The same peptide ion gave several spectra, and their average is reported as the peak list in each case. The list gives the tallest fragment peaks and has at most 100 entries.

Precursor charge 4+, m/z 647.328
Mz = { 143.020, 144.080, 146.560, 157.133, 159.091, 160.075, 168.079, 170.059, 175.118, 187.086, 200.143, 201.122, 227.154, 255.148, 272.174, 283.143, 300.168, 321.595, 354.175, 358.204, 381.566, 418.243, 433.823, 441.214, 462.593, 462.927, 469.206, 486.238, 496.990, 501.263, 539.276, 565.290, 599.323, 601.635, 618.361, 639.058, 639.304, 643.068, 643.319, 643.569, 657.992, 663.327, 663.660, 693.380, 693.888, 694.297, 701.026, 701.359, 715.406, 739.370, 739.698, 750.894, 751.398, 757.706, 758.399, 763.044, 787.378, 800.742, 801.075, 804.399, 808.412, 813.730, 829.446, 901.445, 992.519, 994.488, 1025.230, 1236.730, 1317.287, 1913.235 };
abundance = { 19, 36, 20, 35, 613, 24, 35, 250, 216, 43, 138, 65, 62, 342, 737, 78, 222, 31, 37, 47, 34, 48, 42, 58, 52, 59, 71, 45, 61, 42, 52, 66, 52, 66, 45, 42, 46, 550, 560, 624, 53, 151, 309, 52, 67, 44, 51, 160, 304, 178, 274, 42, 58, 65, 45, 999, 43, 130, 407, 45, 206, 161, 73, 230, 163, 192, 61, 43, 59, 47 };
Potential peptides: {"WLADIWWDDKKHYNPSLKDR": 0.99}
Modified residues: none
Ions assigned:
mz,ion
159.091,immonium W
175.118,y1
201.122,internal SL
272.174,a2
300.168,b2
358.204,y6^2+
418.243,y3
462.593,y11^3+
462.927,y11^3+ M+1
486.238,b4
539.276,y13^3+
565.290,y9^2+
599.323,b5
618.361,y5
643.068,precursor-NH3^4+
643.319,precursor-NH3^4+ M+1
643.569,precursor-NH3^4+ M+2
663.327,y15^3+
663.660,y15^3+ M+1
693.380,y11^2+
693.888,y11^2+ M+1
701.026,y16^3+
715.406,y6
739.370,y17^3+
739.698,y17^3+ M+1
750.894,y12^2+
751.398,y12^2+ M+1
763.044,y18^3+
800.742,y19^3+
808.412,y13^2+
829.446,y7
901.445,y14^2+
992.519,y8
994.488,y15^2+

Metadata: Peptides were fragmented with HCD.